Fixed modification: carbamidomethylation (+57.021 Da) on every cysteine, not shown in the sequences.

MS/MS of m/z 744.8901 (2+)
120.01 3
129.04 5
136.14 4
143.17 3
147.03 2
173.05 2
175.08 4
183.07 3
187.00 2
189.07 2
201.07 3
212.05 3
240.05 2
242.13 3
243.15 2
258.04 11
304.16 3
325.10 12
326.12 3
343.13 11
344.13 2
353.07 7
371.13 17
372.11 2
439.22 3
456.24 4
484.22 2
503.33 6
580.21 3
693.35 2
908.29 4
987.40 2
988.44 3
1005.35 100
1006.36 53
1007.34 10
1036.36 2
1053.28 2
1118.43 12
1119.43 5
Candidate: EAGLIPSQIFEER (very strong)
Modifications: none
Chemical formula: C66H105N17O22
Matched intensity: 82%
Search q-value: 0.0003
Order not shown by the fragments: E1-A2, S7-Q8, F10-E11
Peak annotations:
120.01 immonium F
173.05 a2
175.08 y1
183.07 b2-H2O
201.07 b2
240.05 b3-H2O
258.04 b3
304.16 y2
343.13 a4
353.07 b4-H2O
371.13 b4
372.11 b4 13C
456.24 a5
484.22 b5
503.33 y8 2+
580.21 y4
693.35 y5
908.29 y7
987.40 y8-H2O
988.44 y8-NH3
1005.35 y8
1006.36 y8 13C
1118.43 y9
1119.43 y9 13C

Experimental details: The material is from Exaiptasia diaphana. Digestion protease: trypsin. The measurements used Orbitrap Fusion Lumos as the mass spectrometer and HCD for fragmentation. Fragments were measured at unit resolution, so match them within 0.5 m/z.